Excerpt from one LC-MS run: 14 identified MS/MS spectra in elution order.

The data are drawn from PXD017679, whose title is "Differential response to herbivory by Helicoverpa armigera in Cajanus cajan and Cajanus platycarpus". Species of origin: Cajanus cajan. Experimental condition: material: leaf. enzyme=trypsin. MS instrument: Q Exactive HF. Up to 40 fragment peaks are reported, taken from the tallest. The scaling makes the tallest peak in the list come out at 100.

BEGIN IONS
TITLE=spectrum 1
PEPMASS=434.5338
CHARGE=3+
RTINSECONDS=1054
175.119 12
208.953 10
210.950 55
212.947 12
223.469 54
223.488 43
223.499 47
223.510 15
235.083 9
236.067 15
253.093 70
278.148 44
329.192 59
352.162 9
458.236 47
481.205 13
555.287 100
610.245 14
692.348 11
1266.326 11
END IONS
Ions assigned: 175.12 (y1 +R); 329.19 (y3 +GP); 458.24 (y4 +E); 555.29 (y5 +P); 278.15 (y5^2); 692.35 (y6 +H); 253.09 (b2 +DH); 352.16 (b3 +V); 481.21 (b4 +E); 610.25 (b5 +E); 235.08 (b2-H2O)
Possible sequences:
#1 DHVEEHPEGPR (confidence 99%)
Mods: none
Explained intensity: 60%
Source protein: NADH:ubiquinone reductase (non-electrogenic) (KK1_022462, A0A151TP65)
Position in protein: 239-249

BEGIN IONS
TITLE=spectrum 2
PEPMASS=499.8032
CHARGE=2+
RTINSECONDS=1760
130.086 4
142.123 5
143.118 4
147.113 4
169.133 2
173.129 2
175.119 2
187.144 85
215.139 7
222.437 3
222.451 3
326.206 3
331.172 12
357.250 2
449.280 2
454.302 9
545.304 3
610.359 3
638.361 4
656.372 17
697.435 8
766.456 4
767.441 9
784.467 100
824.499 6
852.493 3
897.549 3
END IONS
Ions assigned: 147.11 (y1 +K); 357.25 (y3 +PL); 454.30 (y4 +P); 697.44 (y6 +SR); 784.47 (y7 +S); 897.55 (y8 +I); 449.28 (y8^2); 215.14 (b2 +TI); 545.30 (b5 +SSR); 852.49 (b8 +PPL); 130.09 (y1-NH3); 766.46 (y7-H2O); 767.44 (y7-NH3); 187.14 (a2); 824.50 (a8); 331.17 (internal SSR)
Possible sequences:
#1 TISSRPPLK (confidence 99%)
Mods: none
Explained intensity: 85%
Source protein: Plastid lipid-associated protein/fibrillin conserved domain-containing protein (KK1_017258, A0A151T6N6)
Position in protein: 258-266

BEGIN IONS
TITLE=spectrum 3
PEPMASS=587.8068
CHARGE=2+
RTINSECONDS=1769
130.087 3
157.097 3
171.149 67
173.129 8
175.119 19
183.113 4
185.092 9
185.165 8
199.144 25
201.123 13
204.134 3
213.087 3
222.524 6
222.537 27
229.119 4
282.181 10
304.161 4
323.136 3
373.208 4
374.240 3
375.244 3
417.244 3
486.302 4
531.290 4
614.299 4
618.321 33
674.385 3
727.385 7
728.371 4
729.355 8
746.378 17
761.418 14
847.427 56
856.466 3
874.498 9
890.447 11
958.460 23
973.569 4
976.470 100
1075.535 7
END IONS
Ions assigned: 175.12 (y1 +R); 304.16 (y2 +E); 417.24 (y3 +L); 531.29 (y4 +N); 618.32 (y5 +S); 746.38 (y6 +Q); 847.43 (y7 +T); 976.47 (y8 +E); 1075.54 (y9 +V); 199.14 (b2 +VV); 728.37 (y6-H2O); 729.36 (y6-NH3); 958.46 (y8-H2O); 171.15 (a2); 201.12 (internal VE-CO); 229.12 (internal VE)
Possible sequences:
#1 VVETQSNLER (confidence 99%)
Mods: none
Explained intensity: 71%
Source protein: Nuclear pore glycoprotein p62 (KK1_041894, A0A151R354)
Position in protein: 547-556

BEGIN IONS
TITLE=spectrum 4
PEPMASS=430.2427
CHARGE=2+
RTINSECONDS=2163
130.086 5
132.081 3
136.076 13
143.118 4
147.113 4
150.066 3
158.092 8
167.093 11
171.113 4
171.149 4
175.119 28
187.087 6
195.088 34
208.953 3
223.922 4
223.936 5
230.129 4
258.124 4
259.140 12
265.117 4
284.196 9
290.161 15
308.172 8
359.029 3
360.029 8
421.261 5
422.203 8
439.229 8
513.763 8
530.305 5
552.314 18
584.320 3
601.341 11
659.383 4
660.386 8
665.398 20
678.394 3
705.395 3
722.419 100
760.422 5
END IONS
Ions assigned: 175.12 (y1 +R); 439.23 (y3 +YT); 552.31 (y4 +L); 665.40 (y5 +L); 722.42 (y6 +G); 195.09 (b2 +HG); 308.17 (b3 +L); 584.32 (b5 +LY); 158.09 (y1-NH3); 259.14 (y2-NH3); 422.20 (y3-NH3); 705.40 (y6-NH3); 290.16 (b3-H2O); 167.09 (a2); 143.12 (internal GL-CO); 171.11 (internal GL); 265.12 (internal YT); 284.20 (internal GLL); 136.08 (Imm-Y)
Possible sequences:
#1 HGLLYTR (confidence 99%)
Mods: none
Explained intensity: 75%
Source protein: Clavaminate synthase-like protein At3g21360 family (KK1_000448, A0A151SHM5)
Position in protein: 161-167

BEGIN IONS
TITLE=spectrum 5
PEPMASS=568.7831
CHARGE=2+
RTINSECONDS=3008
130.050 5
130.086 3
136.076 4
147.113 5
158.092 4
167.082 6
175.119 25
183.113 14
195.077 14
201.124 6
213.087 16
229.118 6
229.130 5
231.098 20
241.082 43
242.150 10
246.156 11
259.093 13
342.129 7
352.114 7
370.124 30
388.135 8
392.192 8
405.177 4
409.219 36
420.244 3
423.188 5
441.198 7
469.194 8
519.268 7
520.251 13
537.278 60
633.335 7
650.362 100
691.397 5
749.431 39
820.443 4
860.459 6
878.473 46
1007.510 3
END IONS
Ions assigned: 175.12 (y1 +R); 246.16 (y2 +A); 409.22 (y3 +Y); 537.28 (y4 +Q); 650.36 (y5 +L); 749.43 (y6 +V); 878.47 (y7 +E); 1007.51 (y8 +E); 259.09 (b2 +EE); 388.14 (b3 +E); 158.09 (y1-NH3); 229.13 (y2-NH3); 392.19 (y3-NH3); 519.27 (y4-H2O); 520.25 (y4-NH3); 633.34 (y5-NH3); 860.46 (y7-H2O); 241.08 (b2-H2O); 370.12 (b3-H2O); 469.19 (b4-H2O); 231.10 (a2); 201.12 (internal EV-CO); 229.12 (internal EV); 242.15 (internal LQ); 136.08 (Imm-Y)
Possible sequences:
#1 EEEVLQYAR (confidence 99%)
Mods: none
Explained intensity: 83%

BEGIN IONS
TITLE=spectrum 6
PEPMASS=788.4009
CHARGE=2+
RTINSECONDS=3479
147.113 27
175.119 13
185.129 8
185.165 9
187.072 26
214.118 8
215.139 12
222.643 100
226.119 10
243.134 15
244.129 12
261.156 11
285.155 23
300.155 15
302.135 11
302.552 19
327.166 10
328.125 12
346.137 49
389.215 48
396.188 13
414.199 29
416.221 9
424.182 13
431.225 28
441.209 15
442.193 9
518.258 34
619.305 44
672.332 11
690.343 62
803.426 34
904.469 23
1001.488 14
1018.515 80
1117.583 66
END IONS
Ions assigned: 147.11 (y1 +K); 261.16 (y2 +N); 389.22 (y4 +GA); 518.26 (y5 +E); 619.31 (y6 +T); 690.34 (y7 +A); 803.43 (y8 +L); 904.47 (y9 +T); 1018.52 (y10 +N); 1117.58 (y11 +V); 346.14 (b4); 672.33 (b7 +LVN); 244.13 (y2-NH3); 1001.49 (y10-NH3); 328.13 (b4-H2O); 441.21 (b5-H2O); 442.19 (b5-NH3); 185.13 (internal LA); 187.07 (internal EG); 214.12 (internal VN); 215.14 (internal TL); 285.16 (internal NGL); 302.14 (internal ATE)
Possible sequences:
#1 SSNGLVNTLATEGANK (confidence 99%)
Mods: none
Explained intensity: 69%
Source protein: Fasciclin-like arabinogalactan protein 2 (KK1_030201, A0A151RZY4)
Position in protein: 264-279

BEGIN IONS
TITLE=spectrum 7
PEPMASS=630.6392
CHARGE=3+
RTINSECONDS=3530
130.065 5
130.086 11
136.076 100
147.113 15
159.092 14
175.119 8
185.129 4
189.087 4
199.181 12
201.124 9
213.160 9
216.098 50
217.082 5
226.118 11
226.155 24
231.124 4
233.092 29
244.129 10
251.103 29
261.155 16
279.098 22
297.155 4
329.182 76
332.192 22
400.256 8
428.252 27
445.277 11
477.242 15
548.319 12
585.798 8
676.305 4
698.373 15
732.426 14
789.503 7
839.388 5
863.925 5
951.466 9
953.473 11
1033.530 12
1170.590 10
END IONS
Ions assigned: 147.11 (y1 +K); 261.16 (y2 +N); 332.19 (y3 +A); 445.28 (y4 +I); 732.43 (y7 +SSL); 1033.53 (y9 +DW); 1170.59 (y10 +H); 585.80 (y10^2); 698.37 (y12^2 +PK); 863.93 (y15^2 +DSE); 279.10 (b2 +YD); 130.09 (y1-NH3); 244.13 (y2-NH3); 428.25 (y4-NH3); 251.10 (a2); 185.13 (internal IA); 189.09 (internal SE-CO); 201.12 (internal SL); 217.08 (internal SE); 226.16 (internal PK); 136.08 (Imm-Y); 159.09 (Imm-W)
Possible sequences:
#1 YDSEPKHDWSSLIANK (confidence 99%)
Mods: none
Explained intensity: 58%
Source protein: Glutathione reductase (KK1_029054, A0A151S302)
Position in protein: 143-158

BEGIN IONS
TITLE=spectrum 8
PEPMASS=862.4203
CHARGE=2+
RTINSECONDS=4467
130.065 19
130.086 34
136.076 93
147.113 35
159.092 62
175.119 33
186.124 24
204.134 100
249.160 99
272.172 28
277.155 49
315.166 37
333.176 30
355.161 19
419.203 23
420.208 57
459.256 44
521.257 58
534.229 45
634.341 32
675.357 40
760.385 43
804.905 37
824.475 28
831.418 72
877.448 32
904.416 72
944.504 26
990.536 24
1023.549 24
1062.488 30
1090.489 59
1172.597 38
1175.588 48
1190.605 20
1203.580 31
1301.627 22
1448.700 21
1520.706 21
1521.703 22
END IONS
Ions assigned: 147.11 (y1 +K); 204.13 (y2 +G); 333.18 (y3 +E); 420.21 (y4 +S); 521.26 (y5 +T); 634.34 (y6 +L); 1190.61 (y11); 804.91 (y14^2 +FRD); 419.20 (b3 +DFR); 534.23 (b4 +D); 904.42 (b8); 1090.49 (b9 +W); 1203.58 (b10 +L); 1520.71 (b13 +TSE); 130.09 (y1-NH3); 186.12 (y2-H2O); 315.17 (y3-H2O); 1172.60 (y11-H2O); 1175.59 (a10); 159.09 (Imm-W); 1521.70 (b13+i)
Possible sequences:
#1 DFRDPTTAWLTSEGK (confidence 99%)
Mods: none
Explained intensity: 54%
Source protein: Acid beta-fructofuranosidase (KK1_001611, A0A151SKX1)
Position in protein: 246-260

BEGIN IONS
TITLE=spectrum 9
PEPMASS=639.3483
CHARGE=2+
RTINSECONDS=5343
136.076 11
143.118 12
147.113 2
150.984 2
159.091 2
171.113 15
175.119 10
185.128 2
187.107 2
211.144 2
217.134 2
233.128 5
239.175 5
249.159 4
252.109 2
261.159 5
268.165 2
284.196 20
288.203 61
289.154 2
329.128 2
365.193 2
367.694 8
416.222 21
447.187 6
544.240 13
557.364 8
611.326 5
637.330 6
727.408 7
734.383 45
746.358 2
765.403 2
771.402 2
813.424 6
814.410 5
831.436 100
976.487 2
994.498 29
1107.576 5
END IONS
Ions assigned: 175.12 (y1 +R); 288.20 (y2 +I); 637.33 (y5 +FSD); 734.38 (y6 +P); 367.69 (y6^2); 831.44 (y7 +P); 416.22 (y7^2); 994.50 (y8 +Y); 1107.58 (y9 +I); 171.11 (b2 +GL); 284.20 (b3 +I); 813.42 (y7-H2O); 814.41 (y7-NH3); 976.49 (y8-H2O); 143.12 (a2); 447.19 (internal PFSD); 544.24 (internal PPFSD); 136.08 (Imm-Y)
Possible sequences:
#1 GLIYPPFSDIR (confidence 99%)
Mods: none
Explained intensity: 85%
Source protein: Malic enzyme (KK1_041631, A0A151R3L7)
Position in protein: 552-562

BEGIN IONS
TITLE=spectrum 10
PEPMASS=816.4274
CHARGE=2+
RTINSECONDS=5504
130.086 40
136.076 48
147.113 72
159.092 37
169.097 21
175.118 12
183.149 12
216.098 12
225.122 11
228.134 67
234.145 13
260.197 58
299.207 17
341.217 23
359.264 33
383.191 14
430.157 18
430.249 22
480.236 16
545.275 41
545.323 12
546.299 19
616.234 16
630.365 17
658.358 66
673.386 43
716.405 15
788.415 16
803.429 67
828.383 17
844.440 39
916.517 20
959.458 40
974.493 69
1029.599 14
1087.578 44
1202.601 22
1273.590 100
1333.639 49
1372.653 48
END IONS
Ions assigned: 147.11 (y1 +K); 260.20 (y2 +I); 359.26 (y3 +V); 545.32 (y5 +AD); 673.39 (y6 +Q); 788.42 (y7 +D); 974.49 (y8 +W); 1087.58 (y9 +I); 1202.60 (y10 +D); 1333.64 (y11 +M); 299.21 (b3 +KGI); 430.25 (b4 +M); 545.28 (b5 +D); 658.36 (b6 +I); 844.44 (b7 +W); 959.46 (b8 +D); 480.24 (b8^2); 1273.59 (b11 +QAD); 1372.65 (b12 +V); 130.09 (y1-NH3); 169.10 (b2-NH3); 630.37 (a6); 430.16 (internal DQAD); 159.09 (Imm-W)
Possible sequences:
#1 KGIMDIWDQADVIK (confidence 99%)
Mods: none
Explained intensity: 71%
Source protein: fructokinase (KK1_037348, A0A151RF89)
Position in protein: 171-184

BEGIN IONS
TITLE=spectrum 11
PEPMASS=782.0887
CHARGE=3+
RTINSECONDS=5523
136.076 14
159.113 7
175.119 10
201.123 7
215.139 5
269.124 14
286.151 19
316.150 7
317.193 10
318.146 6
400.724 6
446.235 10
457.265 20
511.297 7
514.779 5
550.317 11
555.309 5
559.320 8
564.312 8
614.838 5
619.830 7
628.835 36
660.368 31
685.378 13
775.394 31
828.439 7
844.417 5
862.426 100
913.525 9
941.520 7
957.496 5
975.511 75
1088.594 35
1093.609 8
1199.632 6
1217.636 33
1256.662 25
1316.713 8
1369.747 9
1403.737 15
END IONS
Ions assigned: 175.12 (y1 +R); 317.19 (y3 +AA); 446.24 (y4 +E); 559.32 (y5 +I); 660.37 (y6 +T); 775.39 (y7 +D); 862.43 (y8 +S); 975.51 (y9 +I); 1088.59 (y10 +I); 1217.64 (y11 +E); 1316.71 (y12 +V); 1403.74 (y13 +S); 286.15 (b2 +ER); 511.30 (b4 +PK); 828.44 (b7 +PGY); 941.52 (b8 +I); 514.78 (b9^2 +S); 564.31 (b10^2 +V); 1256.66 (b11 +E); 628.84 (b11^2); 1369.75 (b12 +I); 685.38 (b12^2); 844.42 (y8-H2O); 957.50 (y9-H2O); 1199.63 (y11-H2O); 269.12 (b2-NH3); 555.31 (b10-H2O^2); 619.83 (b11-H2O^2); 913.53 (a8); 201.12 (internal IS); 215.14 (internal TI); 316.15 (internal SVE); 318.15 (internal PGY); 136.08 (Imm-Y)
Possible sequences:
#1 ERPKPGYISVEIISDTIEAAR (confidence 99%)
Mods: none
Explained intensity: 91%
Source protein: Glyoxysomal fatty acid beta-oxidation multifunctional protein MFP-a (KK1_004404, A0A151STI5)
Position in protein: 76-96

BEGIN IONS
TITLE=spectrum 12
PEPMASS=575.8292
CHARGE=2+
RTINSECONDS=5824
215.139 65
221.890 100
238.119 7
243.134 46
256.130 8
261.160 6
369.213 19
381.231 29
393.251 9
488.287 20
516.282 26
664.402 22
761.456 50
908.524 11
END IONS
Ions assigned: 393.25 (y3 +FVK); 664.40 (y6 +SAL); 761.46 (y7 +P); 381.23 (y7^2); 908.52 (y8 +F); 243.13 (b2 +LE); 215.14 (a2); 238.12 (internal PSA-H2O); 256.13 (internal PSA); 261.16 (internal LF); 369.21 (internal PSAL); 516.28 (internal PSALF)
Possible sequences:
#1 LEFPSALFVK (confidence 90%)
Mods: none
Explained intensity: 71%
Source protein: Zinc-binding alcohol dehydrogenase domain-containing protein 2 (KK1_020583, A0A151UAK0)
Position in protein: 61-70

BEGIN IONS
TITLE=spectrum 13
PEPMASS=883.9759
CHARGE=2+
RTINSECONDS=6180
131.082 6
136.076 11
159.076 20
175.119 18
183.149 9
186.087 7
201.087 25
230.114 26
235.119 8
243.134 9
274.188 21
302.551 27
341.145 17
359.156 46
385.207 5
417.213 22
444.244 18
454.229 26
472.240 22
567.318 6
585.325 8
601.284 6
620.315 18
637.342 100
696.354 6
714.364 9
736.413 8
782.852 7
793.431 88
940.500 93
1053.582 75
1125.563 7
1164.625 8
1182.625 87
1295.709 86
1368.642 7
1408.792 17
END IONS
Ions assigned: 175.12 (y1 +R); 274.19 (y2 +V); 637.34 (y5 +PHE); 736.41 (y6 +V); 793.43 (y7 +G); 940.50 (y8 +F); 1053.58 (y9 +L); 1182.63 (y10 +E); 1295.71 (y11 +L); 1408.79 (y12 +I); 159.08 (b2 +SA); 230.11 (b3 +A); 359.16 (b4 +E); 472.24 (b5 +I); 585.33 (b6 +L); 714.36 (b7 +E); 620.32 (y5-NH3); 1164.63 (y10-H2O); 341.15 (b4-H2O); 454.23 (b5-H2O); 567.32 (b6-H2O); 696.35 (b7-H2O); 131.08 (a2); 444.24 (a5); 201.09 (internal AE); 235.12 (internal PH); 243.13 (internal EI); 385.21 (internal AAEI)
Possible sequences:
#1 SAAEILELFGVPHEVR (confidence 99%)
Mods: none
Explained intensity: 89%
Source protein: phosphoribosylaminoimidazole carboxylase (KK1_007170, A0A151U5B8)
Position in protein: 501-516

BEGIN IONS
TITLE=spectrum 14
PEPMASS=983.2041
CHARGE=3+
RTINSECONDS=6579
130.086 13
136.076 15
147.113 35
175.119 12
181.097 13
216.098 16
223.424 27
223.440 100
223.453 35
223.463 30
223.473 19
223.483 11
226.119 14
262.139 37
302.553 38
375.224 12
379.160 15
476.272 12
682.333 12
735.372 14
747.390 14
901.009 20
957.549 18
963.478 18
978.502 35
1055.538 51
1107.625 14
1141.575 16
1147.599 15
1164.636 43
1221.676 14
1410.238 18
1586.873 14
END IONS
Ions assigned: 147.11 (y1 +K); 262.14 (y2 +D); 375.22 (y3 +L); 476.27 (y4 +T); 1586.87 (y15); 901.01 (y17^2 +LT); 957.55 (y18^2 +I); 1164.64 (y22^2); 735.37 (b6); 963.48 (b8 +DI); 1147.60 (b10 +AI); 130.09 (y1-NH3); 216.10 (internal TGG); 379.16 (internal SQY); 136.08 (Imm-Y)
Possible sequences:
#1 KSQYLDDIAILTGGTVIREEVGLTLDK (confidence 90%)
Mods: none
Explained intensity: 38%
Source protein: RuBisCO large subunit-binding protein subunit beta, chloroplastic (KK1_014420, A0A151SW31)
Position in protein: 336-362